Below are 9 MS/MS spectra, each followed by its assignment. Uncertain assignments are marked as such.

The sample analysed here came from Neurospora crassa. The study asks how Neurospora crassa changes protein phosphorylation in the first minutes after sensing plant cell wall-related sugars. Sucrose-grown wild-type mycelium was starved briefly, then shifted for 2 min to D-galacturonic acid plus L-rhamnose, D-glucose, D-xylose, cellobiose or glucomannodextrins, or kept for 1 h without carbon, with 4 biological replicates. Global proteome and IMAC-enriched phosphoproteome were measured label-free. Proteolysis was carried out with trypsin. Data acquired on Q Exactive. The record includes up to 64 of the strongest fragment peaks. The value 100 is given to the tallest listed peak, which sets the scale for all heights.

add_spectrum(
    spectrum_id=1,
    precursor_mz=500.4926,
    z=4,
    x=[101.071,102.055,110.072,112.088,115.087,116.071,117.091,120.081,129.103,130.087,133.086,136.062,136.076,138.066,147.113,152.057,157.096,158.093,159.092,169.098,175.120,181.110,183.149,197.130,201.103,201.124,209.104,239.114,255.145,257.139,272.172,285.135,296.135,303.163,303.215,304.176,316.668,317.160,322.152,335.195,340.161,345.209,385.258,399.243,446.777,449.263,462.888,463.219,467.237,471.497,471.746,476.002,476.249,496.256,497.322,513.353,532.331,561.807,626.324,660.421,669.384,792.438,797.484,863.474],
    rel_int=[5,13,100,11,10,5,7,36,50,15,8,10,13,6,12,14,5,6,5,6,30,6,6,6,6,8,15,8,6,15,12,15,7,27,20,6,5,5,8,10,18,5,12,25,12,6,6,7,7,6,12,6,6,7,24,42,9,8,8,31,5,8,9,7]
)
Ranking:
  QLRDHEDDGVRT(+79.97)PKPR: 0.90
Molecular formula: C79H132N29O30P; Calculated monoisotopic mass: 1997.9433 Da; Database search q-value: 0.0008; Protein match: Anucleate primary sterigmata protein B (NCU17239, V5IMM0)
Ion assignments:
* 101.071 = a1
* 102.055 = immonium E
* 110.072 = immonium H
* 112.088 = immonium R-NH3
* 158.093 = y1-NH3
* 175.120 = y1
* 255.145 = y2-NH3
* 257.139 = b4++
* 272.172 = y2
* 316.668 = b5-H2O++
* 317.160 = b5-NH3++
* 446.777 = y8-H3PO4++
* 476.002 = parent-H3PO4++++
* 476.249 = parent-H3PO4++++ isotope
* 496.256 = b4-NH3
* 497.322 = y4
* 561.807 = y10-H3PO4++
* 626.324 = y11-H3PO4++

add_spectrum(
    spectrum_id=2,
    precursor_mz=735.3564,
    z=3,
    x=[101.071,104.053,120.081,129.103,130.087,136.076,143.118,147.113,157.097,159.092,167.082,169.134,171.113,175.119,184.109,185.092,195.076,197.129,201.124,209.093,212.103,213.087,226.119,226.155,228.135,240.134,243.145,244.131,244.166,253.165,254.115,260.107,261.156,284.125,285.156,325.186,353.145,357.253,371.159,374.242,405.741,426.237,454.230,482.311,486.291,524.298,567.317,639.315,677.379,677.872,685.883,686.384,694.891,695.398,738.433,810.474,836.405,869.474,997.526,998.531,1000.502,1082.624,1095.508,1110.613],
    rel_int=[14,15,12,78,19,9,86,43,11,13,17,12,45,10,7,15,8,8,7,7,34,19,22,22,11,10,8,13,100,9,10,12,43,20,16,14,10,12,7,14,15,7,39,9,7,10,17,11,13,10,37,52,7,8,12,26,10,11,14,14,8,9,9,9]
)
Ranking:
  GLNPDASLS(+79.97)PSSSTPNLEIPK: 0.25
  GLNPDASLSPSSST(+79.97)PNLEIPK: 0.20
  GLNPDASLSPSSS(+79.97)TPNLEIPK: 0.15
  GLNPDASLSPSS(+79.97)STPNLEIPK: 0.10
Too few site-determining ions to place the modification firmly.
Ion assignments (first sequence):
* 129.103 = y1-H2O
* 130.087 = y1-NH3
* 143.118 = a2
* 147.113 = y1
* 171.113 = b2
* 226.155 = y2-H2O
* 244.166 = y2
* 284.125 = internal PDA
* 285.156 = b3
* 325.186 = internal LNP
* 357.253 = y3
* 371.159 = internal PDAS
* 405.741 = y7++
* 426.237 = internal TPNL
* 454.230 = internal PNLE
* 486.291 = y4
* 567.317 = internal PNLEI
* 810.474 = y7

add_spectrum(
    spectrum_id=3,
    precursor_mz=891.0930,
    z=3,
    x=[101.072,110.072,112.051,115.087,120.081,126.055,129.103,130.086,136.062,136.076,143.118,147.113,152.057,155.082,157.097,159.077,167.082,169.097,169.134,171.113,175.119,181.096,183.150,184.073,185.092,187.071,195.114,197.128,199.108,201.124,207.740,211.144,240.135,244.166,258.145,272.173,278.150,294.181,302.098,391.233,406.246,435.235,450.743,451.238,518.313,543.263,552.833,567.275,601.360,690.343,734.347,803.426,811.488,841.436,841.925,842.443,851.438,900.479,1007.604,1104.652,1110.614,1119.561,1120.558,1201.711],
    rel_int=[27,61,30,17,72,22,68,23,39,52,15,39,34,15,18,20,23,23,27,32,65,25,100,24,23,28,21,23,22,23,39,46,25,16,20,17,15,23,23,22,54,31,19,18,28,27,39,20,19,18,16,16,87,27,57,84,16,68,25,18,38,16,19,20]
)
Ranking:
  GSIMTAPC(+57.02)T(+79.97)PSGETPPPVPPVPVFR: 0.30
  GSIMTAPC(+57.02)TPSGET(+79.97)PPPVPPVPVFR: 0.30
  GSIMT(+79.97)APC(+57.02)TPSGETPPPVPPVPVFR: 0.15
  GSIMTAPC(+57.02)TPS(+79.97)GETPPPVPPVPVFR: 0.10
Too few site-determining ions to place the modification firmly.
Protein match: Uncharacterized protein (NCU01729, V5IN99)
Ion assignments (first sequence):
* 120.081 = immonium F
* 175.119 = y1
* 240.135 = b3-H2O
* 258.145 = b3
* 294.181 = internal PPV
* 391.233 = internal PPPV
* 406.246 = y7++
* 518.313 = y4
* 543.263 = b6-H2O
* 552.833 = y10++
* 601.360 = y11++
* 811.488 = y7
* 1007.604 = y9
* 1104.652 = y10
* 1201.711 = y11

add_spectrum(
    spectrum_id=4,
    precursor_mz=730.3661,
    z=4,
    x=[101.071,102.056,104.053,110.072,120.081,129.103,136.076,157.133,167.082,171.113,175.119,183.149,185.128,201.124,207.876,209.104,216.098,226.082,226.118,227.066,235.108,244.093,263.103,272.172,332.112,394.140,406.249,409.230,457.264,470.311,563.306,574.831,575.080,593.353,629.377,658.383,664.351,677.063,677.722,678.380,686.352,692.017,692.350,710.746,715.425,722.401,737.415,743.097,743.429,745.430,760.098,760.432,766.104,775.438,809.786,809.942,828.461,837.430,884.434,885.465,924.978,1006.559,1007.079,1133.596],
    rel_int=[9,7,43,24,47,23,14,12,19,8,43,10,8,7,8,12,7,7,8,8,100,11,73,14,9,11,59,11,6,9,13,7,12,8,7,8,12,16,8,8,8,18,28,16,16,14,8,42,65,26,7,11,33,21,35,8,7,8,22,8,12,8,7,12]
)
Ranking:
  DFMMS(+79.97)PTGSVISRPPLPVDANRPVVR: 0.65
  DFMMSPTGS(+79.97)VISRPPLPVDANRPVVR: 0.10
  DFMMSPTGSVIS(+79.97)RPPLPVDANRPVVR: 0.10
  DFMMSPT(+79.97)GSVISRPPLPVDANRPVVR: 0.05
Too few site-determining ions to place the modification firmly.
Protein match: Btz domain-containing protein (NCU04270, Q7RVU7)
Ion assignments (first sequence):
* 104.053 = immonium M
* 120.081 = immonium F
* 175.119 = y1
* 201.124 = internal IS
* 235.108 = a2
* 263.103 = b2
* 394.140 = b3
* 406.249 = y7++
* 470.311 = y4
* 658.383 = y12-NH3++
* 677.063 = y19+++
* 710.746 = y20+++
* 715.425 = y13++
* 743.097 = y21+++
* 743.429 = y21+++ isotope
* 828.461 = y15-NH3++

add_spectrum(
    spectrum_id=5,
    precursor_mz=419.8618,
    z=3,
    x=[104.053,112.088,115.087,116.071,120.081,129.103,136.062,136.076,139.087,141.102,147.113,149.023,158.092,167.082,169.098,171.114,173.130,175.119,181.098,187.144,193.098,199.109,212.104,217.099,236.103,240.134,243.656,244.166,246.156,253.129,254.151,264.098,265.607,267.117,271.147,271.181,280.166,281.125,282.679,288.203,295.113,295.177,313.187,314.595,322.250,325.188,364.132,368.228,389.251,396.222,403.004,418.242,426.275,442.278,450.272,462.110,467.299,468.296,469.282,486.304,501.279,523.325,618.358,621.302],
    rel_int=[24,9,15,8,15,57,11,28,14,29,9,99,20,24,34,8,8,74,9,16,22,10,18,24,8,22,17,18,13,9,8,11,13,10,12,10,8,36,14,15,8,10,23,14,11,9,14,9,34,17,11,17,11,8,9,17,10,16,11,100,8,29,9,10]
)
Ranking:
  MYS(+79.97)PNVPTLR: 0.99
Molecular formula: C52H85N14O18PS; Calculated monoisotopic mass: 1256.5625 Da; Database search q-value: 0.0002; Protein match: JmjC domain-containing protein (dmm-1, Q1K4Y2)
Ion assignments:
* 104.053 = immonium M
* 112.088 = immonium R-NH3
* 136.076 = immonium Y
* 158.092 = y1-NH3
* 175.119 = y1
* 243.656 = y4++
* 267.117 = a2
* 288.203 = y2
* 295.113 = b2
* 364.132 = b3-H3PO4
* 389.251 = y3
* 462.110 = b3
* 468.296 = y4-H2O
* 469.282 = y4-NH3
* 486.304 = y4

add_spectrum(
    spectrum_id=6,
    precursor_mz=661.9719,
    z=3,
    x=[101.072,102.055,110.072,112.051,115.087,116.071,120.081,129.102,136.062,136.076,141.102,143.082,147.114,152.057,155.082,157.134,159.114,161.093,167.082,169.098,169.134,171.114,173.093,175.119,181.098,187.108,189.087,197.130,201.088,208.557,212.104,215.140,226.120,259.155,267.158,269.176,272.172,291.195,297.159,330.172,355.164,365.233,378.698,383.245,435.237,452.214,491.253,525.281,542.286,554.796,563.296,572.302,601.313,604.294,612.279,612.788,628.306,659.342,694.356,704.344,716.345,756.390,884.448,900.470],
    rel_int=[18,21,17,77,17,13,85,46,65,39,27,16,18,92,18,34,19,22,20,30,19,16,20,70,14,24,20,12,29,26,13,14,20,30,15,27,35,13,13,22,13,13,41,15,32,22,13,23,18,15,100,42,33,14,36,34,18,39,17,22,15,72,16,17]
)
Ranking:
  TSFGLGSTT(+79.97)PAGAPPAADASK: 0.60
  TSFGLGST(+79.97)TPAGAPPAADASK: 0.15
  TSFGLGS(+79.97)TTPAGAPPAADASK: 0.10
Too few site-determining ions to place the modification firmly.
Protein match: Nucleoporin NSP1 (NCU02808, Q7SEK6)
Ion assignments (first sequence):
* 120.081 = immonium F
* 129.102 = y1-H2O
* 147.114 = y1
* 161.093 = a2
* 189.087 = b2
* 330.172 = y7++
* 378.698 = y8++
* 659.342 = y7
* 756.390 = y8
* 884.448 = y10

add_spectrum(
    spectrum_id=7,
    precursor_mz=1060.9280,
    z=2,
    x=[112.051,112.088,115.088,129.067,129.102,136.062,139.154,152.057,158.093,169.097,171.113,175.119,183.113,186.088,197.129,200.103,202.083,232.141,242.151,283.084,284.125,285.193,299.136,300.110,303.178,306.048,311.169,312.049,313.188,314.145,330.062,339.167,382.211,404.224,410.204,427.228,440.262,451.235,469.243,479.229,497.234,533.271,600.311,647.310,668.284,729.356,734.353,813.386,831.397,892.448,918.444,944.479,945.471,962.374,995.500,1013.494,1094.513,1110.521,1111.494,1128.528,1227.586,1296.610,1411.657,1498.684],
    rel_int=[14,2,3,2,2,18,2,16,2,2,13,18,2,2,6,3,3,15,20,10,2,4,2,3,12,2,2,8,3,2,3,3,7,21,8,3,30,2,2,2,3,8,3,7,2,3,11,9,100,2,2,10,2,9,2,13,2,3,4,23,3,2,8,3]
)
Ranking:
  LGAANSDS(+79.97)VDS(+79.97)LPSNETAGR: 0.65
  LGAANS(+79.97)DSVDS(+79.97)LPSNETAGR: 0.30
Too few site-determining ions to place the modification firmly.
Protein match: Oxysterol binding protein (NCU04610, Q1K6B0)
Ion assignments (first sequence):
* 112.088 = immonium R-NH3
* 129.067 = internal GA
* 158.093 = y1-NH3
* 171.113 = b2
* 175.119 = y1
* 186.088 = internal AN
* 200.103 = internal GAA
* 202.083 = internal NS
* 232.141 = y2
* 242.151 = b3
* 285.193 = a4
* 299.136 = internal PSN
* 303.178 = y3
* 313.188 = b4
* 314.145 = internal GAAN
* 404.224 = y4
* 410.204 = b5-NH3
* 427.228 = b5
* 497.234 = b6-NH3
* 533.271 = y5
* 647.310 = y6
* 734.353 = y7
* 813.386 = y8-H2O
* 831.397 = y8
* 944.479 = y9
* 1013.494 = y10-H3PO4
* 1111.494 = y10
* 1128.528 = y11-H3PO4
* 1227.586 = y12-H3PO4

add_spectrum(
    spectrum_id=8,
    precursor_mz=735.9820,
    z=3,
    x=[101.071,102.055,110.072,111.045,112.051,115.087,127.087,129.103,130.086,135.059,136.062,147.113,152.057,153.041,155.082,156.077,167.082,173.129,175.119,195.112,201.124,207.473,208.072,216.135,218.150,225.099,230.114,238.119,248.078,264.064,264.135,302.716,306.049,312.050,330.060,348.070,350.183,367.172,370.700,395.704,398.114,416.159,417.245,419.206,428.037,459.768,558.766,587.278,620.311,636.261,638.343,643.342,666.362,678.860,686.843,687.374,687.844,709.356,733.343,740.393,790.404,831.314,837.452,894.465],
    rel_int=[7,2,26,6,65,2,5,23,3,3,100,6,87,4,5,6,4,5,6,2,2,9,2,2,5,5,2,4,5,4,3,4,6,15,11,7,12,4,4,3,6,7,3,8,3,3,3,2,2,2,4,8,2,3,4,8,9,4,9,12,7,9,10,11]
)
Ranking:
  HSERS(+79.97)AT(+79.97)PGTQGPPPEAQAK: 0.75
  HS(+79.97)ERSAT(+79.97)PGTQGPPPEAQAK: 0.10
Too few site-determining ions to place the modification firmly.
Protein match: mRNA-capping enzyme subunit beta (NCU09449, Q7S0G4)
Ion assignments (first sequence):
* 101.071 = immonium Q
* 102.055 = immonium E
* 110.072 = immonium H
* 129.103 = y1-H2O
* 130.086 = y1-NH3
* 147.113 = y1
* 201.124 = y2-NH3
* 218.150 = y2
* 225.099 = b2
* 370.700 = y7++
* 416.159 = b7-H3PO4++
* 417.245 = y4
* 636.261 = b12-H3PO4++
* 643.342 = y6
* 740.393 = y7
* 831.314 = b7-H3PO4
* 837.452 = y8
* 894.465 = y9

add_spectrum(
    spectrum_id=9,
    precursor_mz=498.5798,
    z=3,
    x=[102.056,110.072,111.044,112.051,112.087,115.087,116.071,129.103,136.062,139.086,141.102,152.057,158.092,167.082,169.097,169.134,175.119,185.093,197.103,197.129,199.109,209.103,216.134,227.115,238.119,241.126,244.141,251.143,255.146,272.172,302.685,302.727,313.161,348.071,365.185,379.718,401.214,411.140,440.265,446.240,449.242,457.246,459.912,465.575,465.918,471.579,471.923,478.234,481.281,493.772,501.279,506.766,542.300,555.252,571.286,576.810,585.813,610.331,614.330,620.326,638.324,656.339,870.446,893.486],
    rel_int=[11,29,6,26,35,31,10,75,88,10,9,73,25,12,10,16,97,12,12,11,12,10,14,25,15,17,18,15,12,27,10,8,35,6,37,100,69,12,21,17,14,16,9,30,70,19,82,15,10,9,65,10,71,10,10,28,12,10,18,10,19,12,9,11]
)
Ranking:
  SRS(+79.97)PVETRPTAGR: 0.99
Molecular formula: C57H101N22O23P; Calculated monoisotopic mass: 1492.7148 Da; Protein match: Phosphatidate cytidylyltransferase (NCU03381, F5HDG6)
Ion assignments:
* 102.056 = immonium E
* 112.087 = immonium R-NH3
* 158.092 = y1-NH3
* 175.119 = y1
* 227.115 = b2-NH3
* 244.141 = b2
* 251.143 = y5++
* 255.146 = b5-H3PO4++
* 313.161 = b3-H3PO4
* 379.718 = y7++
* 411.140 = b3
* 465.918 = parent-H3PO4+++
* 493.772 = y9++
* 501.279 = y5
* 542.300 = y10++
* 576.810 = y11-H3PO4++
* 638.324 = b6-H3PO4
* 870.446 = y8-NH3